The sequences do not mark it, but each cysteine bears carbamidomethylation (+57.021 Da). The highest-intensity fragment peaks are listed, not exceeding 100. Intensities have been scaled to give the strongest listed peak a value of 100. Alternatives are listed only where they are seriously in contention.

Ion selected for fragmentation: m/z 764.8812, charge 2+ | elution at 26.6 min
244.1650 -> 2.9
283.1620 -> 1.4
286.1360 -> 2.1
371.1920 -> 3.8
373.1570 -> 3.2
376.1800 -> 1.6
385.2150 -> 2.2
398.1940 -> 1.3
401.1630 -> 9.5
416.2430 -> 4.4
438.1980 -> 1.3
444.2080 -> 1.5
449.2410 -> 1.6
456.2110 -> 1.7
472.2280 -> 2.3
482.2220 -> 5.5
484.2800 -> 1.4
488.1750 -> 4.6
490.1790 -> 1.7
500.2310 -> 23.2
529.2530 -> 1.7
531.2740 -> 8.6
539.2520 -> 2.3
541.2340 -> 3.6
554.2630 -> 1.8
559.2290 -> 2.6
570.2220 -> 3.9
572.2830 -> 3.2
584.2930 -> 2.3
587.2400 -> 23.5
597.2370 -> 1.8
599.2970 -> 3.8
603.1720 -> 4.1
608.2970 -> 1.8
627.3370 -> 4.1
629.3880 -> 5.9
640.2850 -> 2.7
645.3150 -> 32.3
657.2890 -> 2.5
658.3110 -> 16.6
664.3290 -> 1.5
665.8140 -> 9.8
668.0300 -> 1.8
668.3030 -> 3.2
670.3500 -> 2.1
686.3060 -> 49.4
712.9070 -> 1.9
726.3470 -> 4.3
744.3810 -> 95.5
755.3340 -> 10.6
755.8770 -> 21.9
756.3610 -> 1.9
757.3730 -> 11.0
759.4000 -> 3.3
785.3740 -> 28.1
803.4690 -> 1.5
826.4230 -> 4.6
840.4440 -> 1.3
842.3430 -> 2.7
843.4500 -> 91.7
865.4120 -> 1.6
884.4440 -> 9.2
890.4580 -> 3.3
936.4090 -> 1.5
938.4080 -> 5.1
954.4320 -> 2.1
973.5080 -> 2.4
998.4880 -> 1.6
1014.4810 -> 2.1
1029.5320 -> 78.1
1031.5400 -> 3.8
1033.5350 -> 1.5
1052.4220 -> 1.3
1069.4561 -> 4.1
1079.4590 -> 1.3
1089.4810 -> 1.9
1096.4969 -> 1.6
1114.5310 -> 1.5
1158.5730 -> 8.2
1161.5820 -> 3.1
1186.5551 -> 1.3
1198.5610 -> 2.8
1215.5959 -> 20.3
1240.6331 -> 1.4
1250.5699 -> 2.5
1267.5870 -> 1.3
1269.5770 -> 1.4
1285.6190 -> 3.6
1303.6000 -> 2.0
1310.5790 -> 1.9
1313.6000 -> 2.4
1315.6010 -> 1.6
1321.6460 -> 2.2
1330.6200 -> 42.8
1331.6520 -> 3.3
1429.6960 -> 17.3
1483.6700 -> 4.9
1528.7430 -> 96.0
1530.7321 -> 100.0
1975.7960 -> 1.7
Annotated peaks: y2 +PK (244.17), y4 +TA (416.24), y5 +D (531.27), y6 +N (645.32), y7 +V (744.38), y8 +V (843.45), y9 +W (1029.53), y10 +E (1158.57), y11 +G (1215.60), y11^2 (608.30), y12 +D (1330.62), y12^2 (665.81), y13 +V (1429.70), b4 (371.19), b5 +E (500.23), b6 +W (686.31), b7 +V (785.37), b8 +V (884.44), b9 +N (998.49), y8-NH3 (826.42), y11-NH3 (1198.56), y11-H2O^2 (599.30), y12-NH3 (1313.60), b5-H2O (482.22), b6-H2O (668.30), b10-NH3 (1096.50), b12-H2O (1267.59), a6 (658.31), prec-H2O^2 (755.88), prec-NH3^2 (756.36), int VDGE (401.16), int DGEW (488.18)
Match: VVDGEWVVNDTAPK (prob. 0.99)
Elemental formula: C68H105N17O23
Theoretical neutral mass: 1527.7569 Da
Precursor mass error: -5.9 ppm
Matched intensity: 61%

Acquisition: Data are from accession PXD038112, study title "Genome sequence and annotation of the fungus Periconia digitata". The sample was obtained from Periconia digitata. The sample: strain: Y3 (CNCM I-4278); material: mycelium. Protease: trypsin. The mass spectrometer was timsTOF Pro.